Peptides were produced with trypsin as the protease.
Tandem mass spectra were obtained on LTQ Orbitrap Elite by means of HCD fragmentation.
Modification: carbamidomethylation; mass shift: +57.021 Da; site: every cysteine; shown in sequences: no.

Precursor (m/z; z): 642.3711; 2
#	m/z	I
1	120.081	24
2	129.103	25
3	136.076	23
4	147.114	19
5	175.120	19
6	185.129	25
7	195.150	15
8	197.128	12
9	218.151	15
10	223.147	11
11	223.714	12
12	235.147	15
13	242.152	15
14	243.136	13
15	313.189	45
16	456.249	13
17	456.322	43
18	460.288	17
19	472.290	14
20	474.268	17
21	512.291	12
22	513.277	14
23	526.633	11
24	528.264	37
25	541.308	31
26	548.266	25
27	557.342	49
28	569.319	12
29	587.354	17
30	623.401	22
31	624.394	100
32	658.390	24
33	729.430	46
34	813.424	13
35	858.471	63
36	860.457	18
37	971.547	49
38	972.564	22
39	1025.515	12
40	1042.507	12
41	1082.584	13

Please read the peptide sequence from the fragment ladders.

The precursor ion (m/z 642.3711, charge 2+) has a neutral mass of 1282.728 Da.

y ions, from the C-terminus, starting at water plus a proton (19.018):
y1 147.114: +128.096 = K
y2 218.151: +71.037 = A
y4 474.268: +256.117 = a mass that would fit Q + Q
y5 587.354: +113.086 = L/I
y6 658.390: +71.036 = A
y7 729.430: +71.040 = A
y8 858.471: +129.041 = E
y9 971.547: +113.076 = L/I
Gap between the last y ion and the whole peptide (MH+): 312.19 = a mass that would fit R + R

b ions read from the N-terminal end; the starting point is a proton (1.007):
b2 185.129: +184.122 = a mass that would fit A + L/I
b3 313.189: +128.060 = Q

These singly charged ions give only part of the sequence: [gap 184.122]QLEAAL[gap 256.117]AK. Each L may be isoleucine.

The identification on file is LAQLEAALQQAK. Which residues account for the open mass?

184.122: LA, 184.121 by calculation
256.117: QQ, 256.117 by calculation
The peptide's calculated mass is 1282.725 Da.

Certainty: confident, 99%
Peak assignments:
- y1, 147.114
- y2, 218.151
- y4, 474.268
- y5, 587.354
- y6, 658.390
- y7, 729.430
- y8, 858.471
- y9, 971.547
- b2, 185.129
- b3, 313.189
- y1-H2O, 129.103
- y10-NH3, 1082.584
- y10-H2O++, 541.308